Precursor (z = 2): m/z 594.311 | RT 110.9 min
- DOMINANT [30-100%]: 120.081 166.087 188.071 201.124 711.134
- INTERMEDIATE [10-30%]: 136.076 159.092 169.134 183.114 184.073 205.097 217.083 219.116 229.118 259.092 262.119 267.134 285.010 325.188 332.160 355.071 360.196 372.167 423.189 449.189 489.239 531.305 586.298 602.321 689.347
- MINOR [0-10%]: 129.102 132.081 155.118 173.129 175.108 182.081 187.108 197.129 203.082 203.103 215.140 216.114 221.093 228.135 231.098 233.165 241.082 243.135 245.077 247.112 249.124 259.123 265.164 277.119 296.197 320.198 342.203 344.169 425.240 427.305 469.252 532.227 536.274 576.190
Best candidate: M(ox)VIEIPVQGW
Probability correct: 99%
Alternative assignments: none close
PTMs: oxidation on M1
Formula: C55H86N12O15S
Monoisotopic mass: 1186.6056 Da
Cleavages seen: 6 of 9
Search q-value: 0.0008
Marked peaks: Imm-W at 159.09; b2-CH4SO at 183.11; y1 at 205.10; a2 at 219.12; b2 at 247.11; y2 at 262.12; b3-CH4SO at 296.20; b3 at 360.20; y3-H2O at 372.17; b4-CH4SO at 425.24; b4 at 489.24; y5 at 586.30; b5 at 602.32

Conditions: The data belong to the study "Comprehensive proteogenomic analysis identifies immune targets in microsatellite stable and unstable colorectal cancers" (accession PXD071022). The sample is from Homo sapiens. Experimental condition: material: primary tumor tissue (large intestine); clinical group: colorectal adenocarcinoma; extract: HLA class I peptides (W6/32 immunoprecipitation). Proteolytic digestion was not part of the sample preparation. Instrument of acquisition: Orbitrap Ascend.